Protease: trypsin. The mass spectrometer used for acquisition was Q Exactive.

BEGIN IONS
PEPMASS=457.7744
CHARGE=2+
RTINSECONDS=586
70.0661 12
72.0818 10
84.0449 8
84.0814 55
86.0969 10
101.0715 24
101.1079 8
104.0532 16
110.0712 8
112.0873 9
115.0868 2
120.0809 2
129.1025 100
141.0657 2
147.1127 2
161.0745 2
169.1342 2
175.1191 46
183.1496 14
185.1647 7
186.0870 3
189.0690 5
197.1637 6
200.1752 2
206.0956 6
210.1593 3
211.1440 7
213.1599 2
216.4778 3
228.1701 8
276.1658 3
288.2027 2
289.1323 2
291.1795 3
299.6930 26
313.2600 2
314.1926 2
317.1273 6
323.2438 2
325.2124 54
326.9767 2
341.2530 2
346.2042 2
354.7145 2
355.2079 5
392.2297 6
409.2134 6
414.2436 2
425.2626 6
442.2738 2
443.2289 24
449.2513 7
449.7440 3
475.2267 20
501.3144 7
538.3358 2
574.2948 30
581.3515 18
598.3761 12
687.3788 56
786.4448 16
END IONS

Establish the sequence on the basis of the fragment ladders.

The precursor, m/z 457.7744 with charge state 2+, has neutral mass 913.534 Da.

y ions, from the C-terminus, starting at water plus a proton (19.018):
y1 175.1191: +156.1013 = R
y 475.2267: +300.1076 = a gap consistent with H + Y, or N + W
y 574.2948: +99.0681 = V
y 687.3788: +113.0840 = L/I
y 786.4448: +99.0660 = V
Intact peptide (MH+) less the final y ion: 128.10 = K

b ions, from the N-terminus, starting at a proton (1.007):
b2 228.1701: +227.1628 = a gap consistent with K + V
b3 341.2530: +113.0829 = L/I

That gives KVLV(300.1076 Da)R; these steps do not settle the rest. Mass does not tell L from I, so L stands for either.

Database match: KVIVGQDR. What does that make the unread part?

300.1076: GQD, 300.107 by calculation
The whole peptide comes to 913.535 Da, against 913.534 measured.

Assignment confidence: near certain
Peak annotations:
m/z 175.12: y1
m/z 475.23: y4
m/z 574.29: y5
m/z 687.38: y6
m/z 786.44: y7
m/z 228.17: b2
m/z 341.25: b3
m/z 210.16: b2-H2O
m/z 211.14: b2-NH3
m/z 323.24: b3-H2O
m/z 101.11: a1
m/z 200.18: a2
m/z 313.26: a3
m/z 72.08: V immonium
m/z 84.04: Q-NH3 immonium
m/z 84.08: K-NH3 immonium
m/z 86.10: L/I immonium
m/z 101.07: Q immonium
m/z 112.09: R-NH3 immonium